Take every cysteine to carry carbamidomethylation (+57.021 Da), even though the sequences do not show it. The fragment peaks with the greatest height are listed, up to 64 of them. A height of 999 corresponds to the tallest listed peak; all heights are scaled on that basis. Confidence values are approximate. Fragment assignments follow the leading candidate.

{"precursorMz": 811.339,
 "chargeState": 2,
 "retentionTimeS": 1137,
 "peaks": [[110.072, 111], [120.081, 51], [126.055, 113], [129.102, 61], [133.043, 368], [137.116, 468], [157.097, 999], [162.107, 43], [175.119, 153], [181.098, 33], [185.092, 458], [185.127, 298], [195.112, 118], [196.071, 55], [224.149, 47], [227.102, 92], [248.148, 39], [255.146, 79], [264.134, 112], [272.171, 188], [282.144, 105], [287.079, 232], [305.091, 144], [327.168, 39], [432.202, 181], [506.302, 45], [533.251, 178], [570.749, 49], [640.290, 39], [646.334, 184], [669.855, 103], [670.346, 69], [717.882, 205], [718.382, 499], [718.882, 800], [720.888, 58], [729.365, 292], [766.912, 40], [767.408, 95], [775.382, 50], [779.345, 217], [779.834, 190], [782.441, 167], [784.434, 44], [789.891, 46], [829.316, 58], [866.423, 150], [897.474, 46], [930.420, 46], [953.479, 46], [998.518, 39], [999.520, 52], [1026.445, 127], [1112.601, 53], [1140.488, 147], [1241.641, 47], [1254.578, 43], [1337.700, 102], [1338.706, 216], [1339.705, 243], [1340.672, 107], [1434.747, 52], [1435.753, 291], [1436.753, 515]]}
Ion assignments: imm H 110.072; imm C(cam) 133.043; y1 175.119; y2-NH3 255.146; y2 272.171; b3-H2O 287.079; b3 305.091; y3 432.202; y4 533.251; y5 646.334; y7 930.420
Call: GSCLNCHM(ox)LTCPR
Match probability: 99%
Calculated monoisotopic mass: 1620.6629 Da
Bonds covered: 7 of 12
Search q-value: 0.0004
Taxon: Homo sapiens
Stretches of unproven order: G1-C3, L4-C6, H7-M8

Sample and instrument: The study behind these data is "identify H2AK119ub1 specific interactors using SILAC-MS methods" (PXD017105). Biological source: Homo sapiens. Sample details: strain: HEK293T; material: nuclear extract pull-down; extract: mononucleosome pull-down, in-gel digest; bait: H2AK119ub1 mononucleosome and unmodified H2A mononucleosome mixed. The sample was digested using trypsin. Fragmentation by HCD; spectra measured on Q Exactive.